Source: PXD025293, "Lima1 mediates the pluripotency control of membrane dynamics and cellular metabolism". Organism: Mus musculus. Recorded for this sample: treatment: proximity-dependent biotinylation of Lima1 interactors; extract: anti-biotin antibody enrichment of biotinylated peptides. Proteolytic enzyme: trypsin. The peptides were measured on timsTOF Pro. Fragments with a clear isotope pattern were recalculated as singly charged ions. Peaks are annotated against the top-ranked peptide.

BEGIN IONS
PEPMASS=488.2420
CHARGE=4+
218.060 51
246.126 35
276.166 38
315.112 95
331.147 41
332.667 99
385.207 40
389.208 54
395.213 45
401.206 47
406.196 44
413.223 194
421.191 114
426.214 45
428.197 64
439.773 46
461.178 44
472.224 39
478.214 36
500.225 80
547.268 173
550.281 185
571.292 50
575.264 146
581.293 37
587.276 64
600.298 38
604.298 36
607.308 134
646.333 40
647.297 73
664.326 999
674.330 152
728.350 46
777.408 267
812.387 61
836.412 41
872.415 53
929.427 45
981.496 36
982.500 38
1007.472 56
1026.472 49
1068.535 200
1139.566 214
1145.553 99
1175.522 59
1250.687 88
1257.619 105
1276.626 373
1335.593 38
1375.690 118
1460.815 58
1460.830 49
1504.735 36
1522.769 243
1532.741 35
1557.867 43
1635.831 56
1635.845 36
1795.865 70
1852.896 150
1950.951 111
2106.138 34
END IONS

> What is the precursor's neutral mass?
The expression (m/z − 1.00728) × 4 evaluates to 1948.939 Da.

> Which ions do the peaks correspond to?
664.326 -> y6; 1276.626 -> y12; 777.408 -> y7; 1522.769 -> y14; 1139.566 -> y11; 1068.535 -> y10; 413.223 -> y3; 550.281 -> y4; 547.268 -> a5; 674.330 -> b6; 1852.896 -> y17; 575.264 -> b5; 607.308 -> y5; 1375.690 -> y13; 421.191 -> internal-C[Carbamidomethyl]IF; 332.667 -> y6++; 315.112 -> b3; 647.297 -> y6-NH3; 1795.865 -> y16; 587.276 -> b11++; 428.197 -> b4; 389.208 -> y7++; 218.060 -> internal-GC[Carbamidomethyl]; 1026.472 -> b10; 426.214 -> y12+++; 395.213 -> y3-H2O; 406.196 -> b7++; 646.333 -> a6; 982.500 -> y9 13C; 276.166 -> y2; 1504.735 -> y14-H2O; 478.214 -> internal-GC[Carbamidomethyl]IF; 981.496 -> y9; 1635.845 -> y15

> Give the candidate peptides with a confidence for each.
PGC[Carbamidomethyl]IFVHASGFIGGHHTR (prob. 0.99)

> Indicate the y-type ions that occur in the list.
y2, y3, y4, y5, y6, y7, y9, y10, y11, y12, y13, y14, y15, y16 and y17.